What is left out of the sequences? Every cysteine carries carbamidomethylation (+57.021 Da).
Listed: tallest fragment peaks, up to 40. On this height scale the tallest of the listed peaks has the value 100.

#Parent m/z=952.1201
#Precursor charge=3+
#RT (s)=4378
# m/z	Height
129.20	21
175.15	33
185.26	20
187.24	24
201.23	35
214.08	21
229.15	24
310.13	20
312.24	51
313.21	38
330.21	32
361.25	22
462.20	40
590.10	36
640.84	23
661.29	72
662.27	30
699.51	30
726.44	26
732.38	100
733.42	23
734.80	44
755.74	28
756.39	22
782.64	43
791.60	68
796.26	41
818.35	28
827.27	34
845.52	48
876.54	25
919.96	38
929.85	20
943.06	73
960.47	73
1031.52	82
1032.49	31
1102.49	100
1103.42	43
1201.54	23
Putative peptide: LAQMQQLSHQDDDAAVAADLAAQTGER at M+1 (prob. 90%)
Elemental formula: C116H189N37O45S
Theoretical neutral mass: 2852.3359 Da
Matched intensity: 60%
Bonds covered: 14 of 26
Order not shown by the fragments: L1-A2, Q3-D11, D12-A14, G25-E26
Interpreted peaks:
732.38  y7
1102.49  y11
1031.52  y10
960.47  y9
661.29  y6
791.60  b14^2
845.52  y8
1103.42  y11+i
462.20  y4
590.10  y5
827.27  b15^2
175.15  y1
1032.49  y10+i
662.27  y6+i
818.35  b15-NH3^2 or b15-H2O^2
876.54  b16^2
733.42  y7+i
640.84  b11^2
1201.54  y12
361.25  y3
185.26  b2

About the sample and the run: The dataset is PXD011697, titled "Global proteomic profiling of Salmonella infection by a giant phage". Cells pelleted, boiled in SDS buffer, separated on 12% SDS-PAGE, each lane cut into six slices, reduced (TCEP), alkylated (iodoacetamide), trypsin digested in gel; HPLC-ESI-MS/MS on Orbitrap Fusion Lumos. Digestion: trypsin. Data were collected on Orbitrap Fusion Lumos. Fragment masses are of low resolution, good to about 0.5 m/z.